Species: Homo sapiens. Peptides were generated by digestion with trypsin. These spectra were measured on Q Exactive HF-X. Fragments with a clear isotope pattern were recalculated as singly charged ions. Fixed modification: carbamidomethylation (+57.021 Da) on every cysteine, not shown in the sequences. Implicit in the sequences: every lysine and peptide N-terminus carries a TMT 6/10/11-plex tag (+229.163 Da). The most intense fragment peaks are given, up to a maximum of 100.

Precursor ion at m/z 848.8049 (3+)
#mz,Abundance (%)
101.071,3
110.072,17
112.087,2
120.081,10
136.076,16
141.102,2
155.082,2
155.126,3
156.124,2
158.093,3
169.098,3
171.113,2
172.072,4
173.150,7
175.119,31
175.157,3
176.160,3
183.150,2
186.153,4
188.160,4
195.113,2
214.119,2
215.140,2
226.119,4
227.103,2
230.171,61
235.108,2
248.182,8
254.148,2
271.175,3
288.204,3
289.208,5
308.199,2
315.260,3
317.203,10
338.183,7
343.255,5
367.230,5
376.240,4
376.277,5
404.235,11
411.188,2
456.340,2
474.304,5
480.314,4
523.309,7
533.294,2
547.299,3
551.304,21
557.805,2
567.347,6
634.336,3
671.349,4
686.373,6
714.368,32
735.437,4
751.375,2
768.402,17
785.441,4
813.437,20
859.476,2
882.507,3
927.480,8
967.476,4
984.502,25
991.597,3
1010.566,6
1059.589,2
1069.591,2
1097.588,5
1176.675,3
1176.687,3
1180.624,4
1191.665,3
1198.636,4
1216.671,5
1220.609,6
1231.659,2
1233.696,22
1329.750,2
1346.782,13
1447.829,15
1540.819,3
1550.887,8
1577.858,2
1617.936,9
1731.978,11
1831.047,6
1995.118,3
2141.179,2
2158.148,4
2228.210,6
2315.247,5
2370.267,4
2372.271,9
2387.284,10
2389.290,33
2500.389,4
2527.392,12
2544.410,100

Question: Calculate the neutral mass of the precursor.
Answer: With 1.00728 as the proton mass, (m/z − 1.00728) × 3 = 2543.393 Da.

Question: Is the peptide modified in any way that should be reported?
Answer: No, there is none to report.

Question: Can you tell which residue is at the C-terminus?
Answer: The residue is arginine (R).

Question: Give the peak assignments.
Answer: Imm-Q = 101.071, Imm-R-NH3 = 112.087, Imm-F = 120.081, Imm-Y = 136.076, y1-NH3 = 158.093, int. GL = 171.113, int. NG = 172.072, y1 = 175.119, int. VN = 214.119, int. LT = 215.140, intact tag = 230.171, int. SF = 235.108, y2-NH3 = 271.175, y2 = 288.204, a1 = 289.208, b1 = 317.203, a2 = 376.240, b2 = 404.235, y4 = 474.304, a3 = 523.309, b3-H2O = 533.294, b3 = 551.304, y5 = 634.336, a4 = 686.373, b4 = 714.368, a5 = 785.441, b5 = 813.437, b6 = 927.480, b7-NH3 = 967.476, b7 = 984.502, y6 = 991.597, a8 = 1069.591, b8 = 1097.588, y8 = 1176.675, b9-H2O = 1180.624, b9 = 1198.636, y9-NH3 = 1216.671, y9 = 1233.696, y10-NH3 = 1329.750, y10 = 1346.782, y11 = 1447.829, y13 = 1617.936, y14 = 1731.978, y15 = 1831.047, y17 = 2141.179, b16 = 2158.148, y18 = 2228.210, parent = 2544.410

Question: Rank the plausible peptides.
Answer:
- SSFYVNGLTLGGQKCSVIR (very high, 99%)

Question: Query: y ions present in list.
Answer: y1, y2, y4, y5, y6, y8, y9, y10, y11, y13, y14, y15, y17 and y18.

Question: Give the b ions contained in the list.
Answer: b1, b2, b3, b4, b5, b6, b7, b8, b9 and b16.